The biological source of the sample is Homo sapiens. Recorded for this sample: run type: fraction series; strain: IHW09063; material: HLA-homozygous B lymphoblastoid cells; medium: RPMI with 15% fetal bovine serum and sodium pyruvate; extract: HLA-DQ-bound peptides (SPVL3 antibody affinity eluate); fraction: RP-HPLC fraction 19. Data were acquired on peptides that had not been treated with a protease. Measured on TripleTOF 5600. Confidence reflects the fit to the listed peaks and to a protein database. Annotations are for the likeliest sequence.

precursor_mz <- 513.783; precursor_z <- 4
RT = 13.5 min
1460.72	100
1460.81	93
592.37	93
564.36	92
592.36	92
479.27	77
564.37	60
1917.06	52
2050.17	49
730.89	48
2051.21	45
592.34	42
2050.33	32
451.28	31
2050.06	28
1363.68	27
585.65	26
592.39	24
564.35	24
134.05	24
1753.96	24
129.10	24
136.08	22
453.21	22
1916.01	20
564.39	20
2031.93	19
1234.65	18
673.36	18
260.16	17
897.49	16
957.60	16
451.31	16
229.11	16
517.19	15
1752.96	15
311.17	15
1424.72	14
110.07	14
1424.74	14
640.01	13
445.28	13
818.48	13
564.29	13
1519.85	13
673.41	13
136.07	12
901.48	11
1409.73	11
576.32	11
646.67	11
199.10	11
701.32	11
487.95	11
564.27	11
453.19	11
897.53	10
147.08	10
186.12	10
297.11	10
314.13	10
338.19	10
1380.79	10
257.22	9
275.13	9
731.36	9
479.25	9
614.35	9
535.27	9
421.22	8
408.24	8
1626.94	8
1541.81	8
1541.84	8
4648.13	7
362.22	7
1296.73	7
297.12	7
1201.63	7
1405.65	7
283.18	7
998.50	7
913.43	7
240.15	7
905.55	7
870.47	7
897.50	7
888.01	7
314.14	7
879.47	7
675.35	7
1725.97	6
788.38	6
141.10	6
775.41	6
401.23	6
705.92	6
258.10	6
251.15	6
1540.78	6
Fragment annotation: y1 at 147.08, y2 at 260.16, y4 at 445.28, y6 at 673.41, y8 at 897.49, y11 at 1234.65, y12 at 1363.68, y13 at 1460.72, y13²⁺ at 730.89, b3 at 311.17, b4 at 408.24, b5 at 479.27, b5²⁺ at 240.15, b6 at 592.36, b8 at 818.48, y3-NH3²⁺ at 186.12, y8-H2O at 879.47, y12-H2O²⁺ at 673.36, b8-NH3²⁺ at 401.23, b17-H2O²⁺ at 888.01, a3 at 283.18, a5 at 451.28, a6 at 564.37, int(SLH) at 338.19, int(HSLD) at 453.21, immonium H at 110.07
Likeliest peptide: GPRPALPESLHHSLDGKLQ (confidence 99%)
Formula: C90H146N28O27 | Monoisotopic mass: 2051.0912 Da | Intensity explained: 34% | Backbone bonds with an ion: 11 of 18 | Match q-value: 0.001 | Protein match: Sulfhydryl oxidase 2 (QSOX2, Q6ZRP7) | Position in protein: 616-634 | Species: Homo sapiens | Measured neutral mass: 2051.103 Da